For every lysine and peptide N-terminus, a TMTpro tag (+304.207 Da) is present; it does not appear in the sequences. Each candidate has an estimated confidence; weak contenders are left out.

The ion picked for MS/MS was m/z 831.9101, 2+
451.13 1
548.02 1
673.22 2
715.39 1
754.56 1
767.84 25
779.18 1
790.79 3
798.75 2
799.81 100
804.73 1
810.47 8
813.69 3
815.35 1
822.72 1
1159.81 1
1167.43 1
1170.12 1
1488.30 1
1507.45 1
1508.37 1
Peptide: GGEAIM(ox)M(ox)LSFDR
Chance of being right: 60%
Other possibilities: other (40%)
Precursor neutral mass: 1661.806 Da
Labelled peaks: none made

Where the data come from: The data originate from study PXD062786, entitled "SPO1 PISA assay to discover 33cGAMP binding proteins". The sample was prepared from Bacillus phage SPO1. Recorded for this sample: material: phage-infected cell lysate; extract: soluble protein after heat treatment (PISA); multiplexed conditions: buffer control, 3′3′-cGAMP 200 µM, 3′3′-cGG 200 µM; heat gradient 48–58 °C. Digestion of the proteins employed trypsin. The fragmentation method was CID, and the measurements were made on Orbitrap Eclipse. MS2 resolution: low (0.5 m/z tolerance).